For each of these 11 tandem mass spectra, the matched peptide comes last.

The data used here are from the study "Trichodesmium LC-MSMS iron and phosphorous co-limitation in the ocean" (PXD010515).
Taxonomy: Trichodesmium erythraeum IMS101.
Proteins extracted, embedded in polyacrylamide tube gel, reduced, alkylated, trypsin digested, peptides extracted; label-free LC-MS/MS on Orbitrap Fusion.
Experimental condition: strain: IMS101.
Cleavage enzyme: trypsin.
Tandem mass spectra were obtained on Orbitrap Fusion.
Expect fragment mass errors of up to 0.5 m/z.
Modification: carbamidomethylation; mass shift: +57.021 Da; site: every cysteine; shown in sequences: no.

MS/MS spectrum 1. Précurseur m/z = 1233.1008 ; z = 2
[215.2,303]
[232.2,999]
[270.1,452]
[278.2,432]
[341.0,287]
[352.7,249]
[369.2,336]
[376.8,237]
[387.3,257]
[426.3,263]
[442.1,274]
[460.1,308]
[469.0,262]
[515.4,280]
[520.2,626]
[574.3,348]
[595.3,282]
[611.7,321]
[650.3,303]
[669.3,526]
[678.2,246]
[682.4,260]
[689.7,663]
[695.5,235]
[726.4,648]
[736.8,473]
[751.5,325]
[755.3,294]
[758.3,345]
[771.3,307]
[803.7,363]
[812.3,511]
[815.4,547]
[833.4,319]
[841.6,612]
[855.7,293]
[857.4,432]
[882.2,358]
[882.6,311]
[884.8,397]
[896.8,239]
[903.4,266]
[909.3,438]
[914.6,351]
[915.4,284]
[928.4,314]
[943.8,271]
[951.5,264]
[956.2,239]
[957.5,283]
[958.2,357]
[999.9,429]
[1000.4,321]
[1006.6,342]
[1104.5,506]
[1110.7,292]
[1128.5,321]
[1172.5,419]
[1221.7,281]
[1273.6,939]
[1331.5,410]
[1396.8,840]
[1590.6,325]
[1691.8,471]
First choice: NSVSVSSNNGFVTEEGTSNPLLGR, 90%
Chemical formula: C102H165N31O40 | Bond coverage: 8 of 23 | Species: Trichodesmium erythraeum | Residues whose order the peaks leave open: N1-S6, N8-V12, T17-S18, N19-L22, G23-R24
Peaks accounted for: y2 (232.2); y6 (669.3); y8 (857.4); y9 (914.6); y11 (1172.5); y12 (1273.6); y17²⁺ (903.4); b6 (574.3); b8-NH3 (758.3); b10-H2O (928.4)

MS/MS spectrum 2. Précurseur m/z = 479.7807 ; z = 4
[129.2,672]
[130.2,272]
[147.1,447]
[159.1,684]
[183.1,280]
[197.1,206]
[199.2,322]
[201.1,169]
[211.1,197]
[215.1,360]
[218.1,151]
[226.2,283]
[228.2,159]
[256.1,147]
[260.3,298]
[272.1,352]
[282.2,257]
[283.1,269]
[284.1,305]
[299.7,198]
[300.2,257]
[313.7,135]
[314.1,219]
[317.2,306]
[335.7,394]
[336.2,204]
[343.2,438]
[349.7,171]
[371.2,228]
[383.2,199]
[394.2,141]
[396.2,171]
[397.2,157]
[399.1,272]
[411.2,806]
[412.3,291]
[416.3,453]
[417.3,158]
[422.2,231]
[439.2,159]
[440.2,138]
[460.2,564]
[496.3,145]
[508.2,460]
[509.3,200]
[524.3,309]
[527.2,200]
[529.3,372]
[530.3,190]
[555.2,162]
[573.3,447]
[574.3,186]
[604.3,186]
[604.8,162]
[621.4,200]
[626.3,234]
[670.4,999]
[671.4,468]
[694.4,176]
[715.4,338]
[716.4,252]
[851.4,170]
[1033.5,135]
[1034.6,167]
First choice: VKDPWPKPGQLPLAELK, 99%
Chemical formula: C91H146N22O23 | Bond coverage: 10 of 16 | Species: Trichodesmium erythraeum | Residues whose order the peaks leave open: V1-K2, P4-W5, P6-K7, G9-L11, A14-E15
Peaks accounted for: y1 (147.1); y2 (260.3); y4 (460.2); y5 (573.3); y6 (670.4); y6²⁺ (335.7); b2 (228.2); b3 (343.2); b5 (626.3); b5²⁺ (313.7); b7 (851.4); b8³⁺ (317.2); b11³⁺ (416.3); y3-H2O (371.2); b2-NH3 (211.1); b4-H2O (422.2); Imm-W (159.1); y5 iso1 (574.3); y6 iso1 (671.4)

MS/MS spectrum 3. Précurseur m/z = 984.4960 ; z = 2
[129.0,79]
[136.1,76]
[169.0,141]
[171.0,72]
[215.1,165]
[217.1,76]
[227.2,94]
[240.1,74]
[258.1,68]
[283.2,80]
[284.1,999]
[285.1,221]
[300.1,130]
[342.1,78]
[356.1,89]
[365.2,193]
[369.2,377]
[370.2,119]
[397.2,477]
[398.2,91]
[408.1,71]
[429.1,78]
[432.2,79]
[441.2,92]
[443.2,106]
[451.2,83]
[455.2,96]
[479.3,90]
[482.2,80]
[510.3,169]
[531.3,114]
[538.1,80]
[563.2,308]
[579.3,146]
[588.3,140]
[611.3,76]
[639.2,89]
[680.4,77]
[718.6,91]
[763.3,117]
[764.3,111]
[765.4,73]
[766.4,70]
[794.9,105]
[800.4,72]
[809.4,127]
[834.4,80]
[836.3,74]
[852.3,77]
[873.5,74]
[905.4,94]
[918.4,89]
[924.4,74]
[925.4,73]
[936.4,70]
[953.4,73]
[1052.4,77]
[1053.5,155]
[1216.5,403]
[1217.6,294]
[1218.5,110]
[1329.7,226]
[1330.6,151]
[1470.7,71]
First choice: EIPADIIYEDETTLAFK, 90%
Chemical formula: C90H138N18O31 | Bond coverage: 8 of 16 | Species: Trichodesmium erythraeum | Residues whose order the peaks leave open: E1-I6, T13-L14, A15-K17
Peaks accounted for: y3 (365.2); y5 (579.3); y6 (680.4); y7 (809.4); y8 (924.4); y9 (1053.5); y10 (1216.5); y11 (1329.7); b6 (639.2); y1-H2O (129.0); a2 (215.1); a6 (611.3); Imm-Y (136.1); y10 iso1 (1217.6); y11 iso1 (1330.6)

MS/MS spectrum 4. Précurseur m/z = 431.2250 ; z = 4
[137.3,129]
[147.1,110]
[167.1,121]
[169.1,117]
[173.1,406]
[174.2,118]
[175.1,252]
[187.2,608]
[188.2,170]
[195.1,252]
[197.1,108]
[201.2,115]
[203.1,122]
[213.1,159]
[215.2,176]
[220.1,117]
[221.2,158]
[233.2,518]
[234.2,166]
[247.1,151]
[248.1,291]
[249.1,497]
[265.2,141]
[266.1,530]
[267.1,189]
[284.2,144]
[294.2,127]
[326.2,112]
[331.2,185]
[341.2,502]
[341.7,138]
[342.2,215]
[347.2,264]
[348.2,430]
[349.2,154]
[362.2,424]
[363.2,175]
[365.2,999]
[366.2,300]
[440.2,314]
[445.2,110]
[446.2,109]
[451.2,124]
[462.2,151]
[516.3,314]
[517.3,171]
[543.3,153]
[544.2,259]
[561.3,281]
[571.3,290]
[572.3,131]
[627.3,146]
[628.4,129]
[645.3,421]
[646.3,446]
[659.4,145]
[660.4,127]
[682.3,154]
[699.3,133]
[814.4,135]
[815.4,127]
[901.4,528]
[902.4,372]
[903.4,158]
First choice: QHVPVFISDQMVGHK, 99%
Chemical formula: C77H120N22O21S | Bond coverage: 12 of 14 | Species: Trichodesmium erythraeum | Residues whose order the peaks leave open: Q1-H2, F6-I7
Peaks accounted for: y1 (147.1); y2 (284.2); y3 (341.2); y4 (440.2); y5 (571.3); y6 (699.3); y7 (814.4); y8 (901.4); y8²⁺ (451.2); b2 (266.1); b3 (365.2); b4 (462.2); b5 (561.3); b2-NH3 (249.1); b3-H2O (347.2); b3-NH3 (348.2); b4-NH3 (445.2); b5-H2O (543.3); b5-NH3 (544.2); y6-NH3 or b12-H2O²⁺ (682.3); b3 iso1 (366.2); y5 iso1 (572.3); y8 iso1 (902.4)

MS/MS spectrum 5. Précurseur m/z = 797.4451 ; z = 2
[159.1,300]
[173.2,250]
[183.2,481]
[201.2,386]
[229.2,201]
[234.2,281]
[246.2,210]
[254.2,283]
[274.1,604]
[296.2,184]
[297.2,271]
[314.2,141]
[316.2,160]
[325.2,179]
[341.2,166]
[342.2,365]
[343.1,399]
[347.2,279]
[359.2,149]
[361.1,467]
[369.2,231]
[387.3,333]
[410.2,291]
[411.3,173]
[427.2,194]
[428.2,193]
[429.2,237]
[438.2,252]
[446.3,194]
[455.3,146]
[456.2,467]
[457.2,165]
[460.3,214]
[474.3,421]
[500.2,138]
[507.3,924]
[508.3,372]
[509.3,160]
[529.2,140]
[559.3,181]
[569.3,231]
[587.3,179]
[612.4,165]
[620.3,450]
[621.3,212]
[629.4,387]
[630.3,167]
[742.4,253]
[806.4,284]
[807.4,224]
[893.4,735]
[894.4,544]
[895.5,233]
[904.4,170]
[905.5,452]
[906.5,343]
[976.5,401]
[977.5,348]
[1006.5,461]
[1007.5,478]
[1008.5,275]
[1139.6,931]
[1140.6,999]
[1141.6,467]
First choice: IGNGIYAYLPLMLR, 90%
Chemical formula: C75H120N18O18S | Bond coverage: 6 of 13 | Species: Trichodesmium erythraeum | Residues whose order the peaks leave open: I1-G4, P10-R14
Peaks accounted for: y5 (629.4); y6 (742.4); y7 (905.5); y8 (976.5); y9 (1139.6); b4 (342.2); b5 (455.3); y5-NH3 (612.4); b4-NH3 (325.2); b5-NH3 (438.2); a4 (314.2); a5 (427.2); y5 iso1 (630.3)

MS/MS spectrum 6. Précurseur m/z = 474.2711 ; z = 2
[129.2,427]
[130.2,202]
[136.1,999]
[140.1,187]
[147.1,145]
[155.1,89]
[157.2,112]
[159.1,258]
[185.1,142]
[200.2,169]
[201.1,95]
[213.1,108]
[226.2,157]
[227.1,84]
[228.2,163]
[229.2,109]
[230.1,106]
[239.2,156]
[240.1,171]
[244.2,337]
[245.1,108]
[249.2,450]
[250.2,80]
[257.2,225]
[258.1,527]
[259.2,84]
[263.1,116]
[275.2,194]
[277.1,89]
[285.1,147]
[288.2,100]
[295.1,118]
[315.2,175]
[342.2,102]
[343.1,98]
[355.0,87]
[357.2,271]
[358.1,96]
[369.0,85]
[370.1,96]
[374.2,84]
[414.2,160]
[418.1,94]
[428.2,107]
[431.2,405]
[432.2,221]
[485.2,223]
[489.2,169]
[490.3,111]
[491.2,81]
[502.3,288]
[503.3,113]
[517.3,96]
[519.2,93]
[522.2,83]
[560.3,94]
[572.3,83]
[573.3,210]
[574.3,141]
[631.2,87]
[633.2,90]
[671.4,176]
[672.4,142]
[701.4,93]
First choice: YLWAVAPK, 99%
Chemical formula: C48H70N10O10 | Bond coverage: 6 of 7 | Species: Trichodesmium erythraeum | Residues whose order the peaks leave open: Y1-L2
Peaks accounted for: y1 (147.1); y2 (244.2); y3 (315.2); y4 (414.2); y5 (485.2); y6 (671.4); b2 (277.1); y1-H2O (129.2); y2-H2O (226.2); a2 (249.2); Imm-W (159.1)

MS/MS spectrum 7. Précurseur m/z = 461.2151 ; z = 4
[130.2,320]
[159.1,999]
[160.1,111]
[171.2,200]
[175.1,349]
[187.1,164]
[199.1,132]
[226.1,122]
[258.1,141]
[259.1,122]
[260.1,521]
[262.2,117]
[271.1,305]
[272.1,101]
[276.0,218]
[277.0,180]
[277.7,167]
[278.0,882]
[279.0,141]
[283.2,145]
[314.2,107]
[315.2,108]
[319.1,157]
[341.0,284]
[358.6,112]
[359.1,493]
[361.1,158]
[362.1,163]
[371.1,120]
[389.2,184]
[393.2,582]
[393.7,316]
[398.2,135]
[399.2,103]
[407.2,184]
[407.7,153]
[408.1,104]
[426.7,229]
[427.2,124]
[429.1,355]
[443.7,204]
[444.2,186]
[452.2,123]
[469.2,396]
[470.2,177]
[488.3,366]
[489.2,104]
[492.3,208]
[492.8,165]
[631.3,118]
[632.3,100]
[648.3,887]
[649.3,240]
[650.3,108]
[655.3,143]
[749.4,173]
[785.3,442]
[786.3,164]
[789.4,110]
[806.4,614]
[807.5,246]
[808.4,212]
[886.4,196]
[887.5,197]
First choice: ENKDWWPTHCEALR, 99%
Chemical formula: C81H116N24O24S | Bond coverage: 7 of 13 | Species: Trichodesmium erythraeum | Residues whose order the peaks leave open: E1-W6, A12-L13
Peaks accounted for: y1 (175.1); y3 (359.1); y4 (488.3); y5 (648.3); y6 (785.3); y7 (886.4); y7²⁺ (443.7); y8²⁺ (492.3); y5-NH3 (631.3); b2-H2O (226.1); b4-H2O (469.2); b5-H2O (655.3); Imm-W (159.1); y4 iso1 (489.2); y5 iso1 (649.3); y6 iso1 (786.3)

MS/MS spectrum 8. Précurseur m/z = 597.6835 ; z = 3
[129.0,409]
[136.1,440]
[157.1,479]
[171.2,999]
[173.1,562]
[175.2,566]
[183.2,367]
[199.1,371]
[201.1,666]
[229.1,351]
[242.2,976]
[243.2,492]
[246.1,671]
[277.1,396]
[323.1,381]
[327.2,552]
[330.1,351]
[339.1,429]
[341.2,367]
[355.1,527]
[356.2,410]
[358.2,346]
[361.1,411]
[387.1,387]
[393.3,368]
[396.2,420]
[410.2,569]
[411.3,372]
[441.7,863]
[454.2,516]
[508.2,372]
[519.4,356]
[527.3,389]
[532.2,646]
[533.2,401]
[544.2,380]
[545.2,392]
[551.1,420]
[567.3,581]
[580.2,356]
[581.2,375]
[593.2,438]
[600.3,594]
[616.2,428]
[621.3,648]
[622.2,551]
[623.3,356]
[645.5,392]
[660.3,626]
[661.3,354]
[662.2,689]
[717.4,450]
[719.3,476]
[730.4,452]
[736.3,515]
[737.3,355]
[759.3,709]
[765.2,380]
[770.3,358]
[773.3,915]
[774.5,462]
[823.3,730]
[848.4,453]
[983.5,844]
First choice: LQLPLKDPLLAIDDAR, 99%
Chemical formula: C81H139N21O24 | Bond coverage: 6 of 15 | Species: Trichodesmium erythraeum | Residues whose order the peaks leave open: L1-Q2, L3-D7, P8-L10, A11-D13
Peaks accounted for: y1 (175.2); y2 (246.1); y3 (361.1); y6 (660.3); y9 (983.5); b2 (242.2); y1-H2O (157.1); a3 (327.2); y7 or b14²⁺ (773.3); y6 iso1 (661.3)

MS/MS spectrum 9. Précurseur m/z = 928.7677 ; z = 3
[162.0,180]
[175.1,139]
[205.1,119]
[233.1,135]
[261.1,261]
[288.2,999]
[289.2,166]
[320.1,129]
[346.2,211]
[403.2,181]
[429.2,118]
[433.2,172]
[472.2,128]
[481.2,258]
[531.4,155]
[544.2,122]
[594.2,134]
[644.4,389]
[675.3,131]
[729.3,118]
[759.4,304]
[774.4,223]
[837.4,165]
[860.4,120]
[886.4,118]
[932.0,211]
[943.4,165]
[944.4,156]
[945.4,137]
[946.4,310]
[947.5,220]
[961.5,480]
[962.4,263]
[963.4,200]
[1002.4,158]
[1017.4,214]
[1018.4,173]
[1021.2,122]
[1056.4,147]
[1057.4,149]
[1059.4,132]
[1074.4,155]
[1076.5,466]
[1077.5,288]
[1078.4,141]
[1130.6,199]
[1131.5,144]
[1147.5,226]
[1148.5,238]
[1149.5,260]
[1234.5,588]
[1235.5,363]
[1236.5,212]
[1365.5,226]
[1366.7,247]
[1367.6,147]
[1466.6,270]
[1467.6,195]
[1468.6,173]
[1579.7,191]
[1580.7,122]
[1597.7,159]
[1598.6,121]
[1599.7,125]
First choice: IGM(+15.99)DQNANTIIMTMSADSDDIKDLR, 99%
Chemical formula: C112H190N32O44S3 | Bond coverage: 17 of 24 | Species: Trichodesmium erythraeum | Residues whose order the peaks leave open: I1-D4, Q5-N6, A7-N8, T9-I10, S18-D19
Peaks accounted for: y1 (175.1); y2 (288.2); y3 (403.2); y4 (531.4); y5 (644.4); y6 (759.4); y8 (961.5); y9 (1076.5); y10 (1147.5); y11 (1234.5); y12 (1365.5); y13 (1466.6); y14 (1597.7); b4 (433.2); b6 (675.3); b8 (860.4); b10 (1074.4); y10-NH3 (1130.6); y14-H2O (1579.7); b5-NH3 (544.2); b7-NH3 (729.3); b10-H2O (1056.4); b10-NH3 (1057.4); y8²⁺ or b9²⁺ (481.2); y8-H2O or b9-H2O (943.4); y8 iso1 (962.4); y9 iso1 (1077.5); y10-NH3 iso1 (1131.5); y11 iso1 (1235.5); y13 iso1 (1467.6); y14-H2O iso1 (1580.7); y14 iso1 (1598.6)

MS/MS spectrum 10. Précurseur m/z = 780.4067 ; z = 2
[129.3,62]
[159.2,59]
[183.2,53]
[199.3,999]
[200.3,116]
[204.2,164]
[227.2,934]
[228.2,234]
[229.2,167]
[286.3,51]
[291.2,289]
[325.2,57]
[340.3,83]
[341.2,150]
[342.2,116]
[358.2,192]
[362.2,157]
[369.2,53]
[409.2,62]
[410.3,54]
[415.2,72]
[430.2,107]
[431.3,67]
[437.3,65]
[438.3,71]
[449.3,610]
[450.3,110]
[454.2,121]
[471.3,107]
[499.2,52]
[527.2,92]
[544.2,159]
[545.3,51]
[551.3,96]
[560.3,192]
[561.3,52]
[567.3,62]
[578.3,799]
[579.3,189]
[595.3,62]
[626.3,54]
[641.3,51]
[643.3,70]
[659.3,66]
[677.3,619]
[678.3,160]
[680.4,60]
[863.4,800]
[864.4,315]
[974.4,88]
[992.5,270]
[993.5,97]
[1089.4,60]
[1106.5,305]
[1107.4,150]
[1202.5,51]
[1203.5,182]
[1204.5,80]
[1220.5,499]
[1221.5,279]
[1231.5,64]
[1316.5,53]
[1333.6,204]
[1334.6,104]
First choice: LLINNEWVESASGK, 99%
Chemical formula: C69H110N18O23 | Bond coverage: 11 of 13 | Species: Trichodesmium erythraeum | Residues whose order the peaks leave open: G13-K14
Peaks accounted for: y2 (204.2); y3 (291.2); y4 (362.2); y5 (449.3); y6 (578.3); y7 (677.3); y8 (863.4); y9 (992.5); y10 (1106.5); y11 (1220.5); y12 (1333.6); b2 (227.2); b3 (340.3); b4 (454.2); y6-H2O (560.3); y7-H2O (659.3); y9-H2O (974.4); y10-NH3 (1089.4); y11-H2O (1202.5); y11-NH3 (1203.5); y12-NH3 (1316.5); b4-NH3 (437.3); b5-NH3 (551.3); b6-NH3 (680.4); a2 (199.3); Imm-W (159.2); y5 iso1 (450.3); y6 iso1 (579.3); y7 iso1 (678.3); y8 iso1 (864.4); y9 iso1 (993.5); y10 iso1 (1107.4); y11-NH3 iso1 (1204.5); y11 iso1 (1221.5); y12 iso1 (1334.6)

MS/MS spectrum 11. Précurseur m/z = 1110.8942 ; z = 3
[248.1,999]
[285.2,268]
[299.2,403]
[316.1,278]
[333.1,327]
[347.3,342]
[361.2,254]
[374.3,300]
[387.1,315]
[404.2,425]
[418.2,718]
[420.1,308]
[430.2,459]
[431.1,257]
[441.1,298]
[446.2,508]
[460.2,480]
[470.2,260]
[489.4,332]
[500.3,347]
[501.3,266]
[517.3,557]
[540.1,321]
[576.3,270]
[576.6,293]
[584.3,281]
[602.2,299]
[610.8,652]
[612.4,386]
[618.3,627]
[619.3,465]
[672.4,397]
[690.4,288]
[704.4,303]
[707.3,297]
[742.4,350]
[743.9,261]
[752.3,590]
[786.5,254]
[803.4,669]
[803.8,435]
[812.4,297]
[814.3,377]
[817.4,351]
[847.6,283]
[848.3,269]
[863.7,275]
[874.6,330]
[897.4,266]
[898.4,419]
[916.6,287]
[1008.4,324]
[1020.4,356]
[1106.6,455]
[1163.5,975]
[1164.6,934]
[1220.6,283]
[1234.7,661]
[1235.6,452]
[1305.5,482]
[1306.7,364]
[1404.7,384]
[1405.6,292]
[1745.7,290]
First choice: ALNFAATNAFQAAQTFSTAVAAGMELDSIAVTK, 99%
Chemical formula: C147H232N38O48S | Bond coverage: 15 of 32 | Species: Trichodesmium erythraeum | Residues whose order the peaks leave open: A1-N3, A6-N8, A9-A12, Q14-A19, M24-D27, S28-I29, T32-K33
Peaks accounted for: y2 (248.1); y3 (347.3); y4 (418.2); y6 (618.3); y10 (1106.6); y11 (1163.5); y12 (1234.7); y13 (1305.5); y14 (1404.7); y20²⁺ (1020.4); b3 (299.2); b4 (446.2); b5 (517.3); b8 (803.4); b12 (1220.6); y18-NH3²⁺ or y18-H2O²⁺ (897.4); y12 iso1 (1235.6); y13 iso1 (1306.7); y14 iso1 (1405.6)